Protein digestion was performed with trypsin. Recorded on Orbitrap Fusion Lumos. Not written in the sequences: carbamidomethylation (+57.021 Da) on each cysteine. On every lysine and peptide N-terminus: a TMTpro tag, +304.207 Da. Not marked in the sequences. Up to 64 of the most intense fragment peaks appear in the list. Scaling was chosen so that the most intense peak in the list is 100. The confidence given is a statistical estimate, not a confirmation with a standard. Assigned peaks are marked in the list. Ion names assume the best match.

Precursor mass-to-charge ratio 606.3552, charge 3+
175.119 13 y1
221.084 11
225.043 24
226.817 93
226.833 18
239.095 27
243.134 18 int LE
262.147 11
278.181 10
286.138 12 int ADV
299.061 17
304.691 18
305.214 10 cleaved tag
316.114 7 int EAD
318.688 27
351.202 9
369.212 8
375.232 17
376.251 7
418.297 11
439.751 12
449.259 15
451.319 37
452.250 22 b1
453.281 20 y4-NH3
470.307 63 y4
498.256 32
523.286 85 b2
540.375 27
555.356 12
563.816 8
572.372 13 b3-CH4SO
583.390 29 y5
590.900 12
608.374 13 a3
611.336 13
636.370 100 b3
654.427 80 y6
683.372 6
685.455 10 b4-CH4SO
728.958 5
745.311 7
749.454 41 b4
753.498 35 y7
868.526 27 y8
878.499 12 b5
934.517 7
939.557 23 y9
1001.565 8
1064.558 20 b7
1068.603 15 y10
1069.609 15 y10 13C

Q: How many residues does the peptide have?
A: Peptide length = 14 residues.

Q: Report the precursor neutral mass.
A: 1816.044 Da. Working: subtract the proton mass 1.00728 from the m/z, then multiply by 3.

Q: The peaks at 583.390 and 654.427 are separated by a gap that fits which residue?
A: The two peaks differ by 71.037; this matches alanine (A), residue mass 71.037.

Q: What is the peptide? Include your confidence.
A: M[Oxidation]ALLEADVALPVVR
Probability: 99%

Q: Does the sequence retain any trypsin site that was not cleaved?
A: Missed cleavages: none.

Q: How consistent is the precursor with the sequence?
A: Theory gives m/z 606.3557; the error is then -0.8 ppm.

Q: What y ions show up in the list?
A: y1, y4, y5, y6, y7, y8, y9 and y10.